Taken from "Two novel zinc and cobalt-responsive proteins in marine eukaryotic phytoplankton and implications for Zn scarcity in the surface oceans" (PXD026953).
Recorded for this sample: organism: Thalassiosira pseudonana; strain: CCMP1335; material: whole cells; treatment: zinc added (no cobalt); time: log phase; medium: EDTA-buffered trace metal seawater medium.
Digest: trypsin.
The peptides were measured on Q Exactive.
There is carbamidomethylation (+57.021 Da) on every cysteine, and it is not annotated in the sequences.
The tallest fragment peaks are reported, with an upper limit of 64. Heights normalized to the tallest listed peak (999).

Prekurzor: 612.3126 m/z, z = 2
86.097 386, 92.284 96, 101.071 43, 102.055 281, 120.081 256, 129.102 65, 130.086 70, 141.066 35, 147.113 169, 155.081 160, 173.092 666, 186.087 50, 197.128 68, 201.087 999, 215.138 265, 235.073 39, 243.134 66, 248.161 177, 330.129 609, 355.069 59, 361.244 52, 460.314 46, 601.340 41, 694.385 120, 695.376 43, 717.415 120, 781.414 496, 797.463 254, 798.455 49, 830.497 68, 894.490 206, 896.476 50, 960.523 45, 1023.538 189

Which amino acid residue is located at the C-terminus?
Lysine, written K.

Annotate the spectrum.
147.113 y(1) | 248.161 y(2) | 361.244 y(3) | 460.314 y(4) | 694.385 y(6) | 781.414 y(7) | 894.490 y(8) | 1023.538 y(9) | 201.087 b(2) | 330.129 b(3) | 129.102 y(1)-H2O | 130.086 y(1)-NH3 | 717.415 y(7)-CH4SO | 830.497 y(8)-CH4SO | 173.092 a(2) | 197.128 int(LT-H2O) | 215.138 int(LT) | 235.073 int(SM(+15.99)) | 243.134 int(EI) | 86.097 imm(L/I) | 102.055 imm(E)

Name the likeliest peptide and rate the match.
AEEISSM(+15.99)VLTK
Chance of being right: 0.99

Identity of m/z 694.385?
For m/z 694.385, the assignment is y(6): the last 6 residues (SMVLTK), charge 1+.

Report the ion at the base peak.
m/z 201.087, ion b(2), the first 2 residues (AE), charge 1+.

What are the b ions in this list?
b2 and b3.

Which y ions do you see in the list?
y1, y2, y3, y4, y6, y7, y8 and y9.